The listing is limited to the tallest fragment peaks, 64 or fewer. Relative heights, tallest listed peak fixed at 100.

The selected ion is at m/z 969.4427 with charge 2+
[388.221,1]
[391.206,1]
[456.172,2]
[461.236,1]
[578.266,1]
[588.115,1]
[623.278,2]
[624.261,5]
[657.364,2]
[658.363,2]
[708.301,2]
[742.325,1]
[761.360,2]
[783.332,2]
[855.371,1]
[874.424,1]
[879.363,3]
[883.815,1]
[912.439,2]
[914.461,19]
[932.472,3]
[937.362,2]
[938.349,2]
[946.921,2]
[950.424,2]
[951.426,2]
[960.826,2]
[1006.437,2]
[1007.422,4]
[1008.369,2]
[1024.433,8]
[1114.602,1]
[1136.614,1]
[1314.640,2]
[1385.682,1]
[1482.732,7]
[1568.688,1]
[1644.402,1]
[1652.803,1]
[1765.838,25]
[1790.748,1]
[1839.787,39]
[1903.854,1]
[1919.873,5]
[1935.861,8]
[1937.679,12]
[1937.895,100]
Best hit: DGP[Oxidation]P[Oxidation]GPAGNTGAP[Oxidation]GSP[Oxidation]GVSGPK - tentative, 40%
Observed mass: 1936.871 Da
Annotation:
388.22,y4
456.17,b5
624.26,b7
657.36,y7
761.36,y18-H2O 2+
874.42,y20-H2O 2+
879.36,b10-NH3
914.46,y10
1006.44,b12-H2O
1007.42,b12-NH3
1024.43,b12
1314.64,y15
1385.68,y16
1482.73,y17
1652.80,y19
1765.84,y20
1937.90,parent

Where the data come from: Sample source (organism): Homo sapiens. Enzyme used for proteolysis: trypsin. The experiment used timsTOF Pro as its mass spectrometer. Note that fragments of known charge are reported as if singly charged.